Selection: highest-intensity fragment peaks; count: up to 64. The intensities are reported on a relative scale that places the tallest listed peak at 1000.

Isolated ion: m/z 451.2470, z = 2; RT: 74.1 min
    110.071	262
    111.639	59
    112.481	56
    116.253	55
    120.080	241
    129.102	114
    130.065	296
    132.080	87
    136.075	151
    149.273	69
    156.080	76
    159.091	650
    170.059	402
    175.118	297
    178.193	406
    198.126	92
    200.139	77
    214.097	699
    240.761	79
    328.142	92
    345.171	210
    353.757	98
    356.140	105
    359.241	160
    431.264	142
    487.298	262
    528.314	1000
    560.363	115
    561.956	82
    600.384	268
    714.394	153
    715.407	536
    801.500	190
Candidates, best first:
1) WDLQALR	99%
Chemical formula: C41H64N12O11 | Monoisotopic mass: 900.4818 Da | Precursor mass error: -2.6 ppm | Intensity explained: 29% | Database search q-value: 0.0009 | Order not fixed by the main ion series: A5-L6
Matched peaks: 159.091 = Imm-W | 175.118 = y1 | 359.241 = y3 | 487.298 = y4 | 600.384 = y5 | 715.407 = y6

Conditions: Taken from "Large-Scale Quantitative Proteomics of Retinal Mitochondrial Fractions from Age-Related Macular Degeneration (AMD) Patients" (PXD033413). The sample was obtained from Homo sapiens. Recorded for this sample: material: retinal pigment epithelium, organelle-enriched fraction; clinical group: early AMD (Minnesota Grading System stage 2). Digestion was done with trypsin. Acquisition instrument: Orbitrap Fusion Lumos.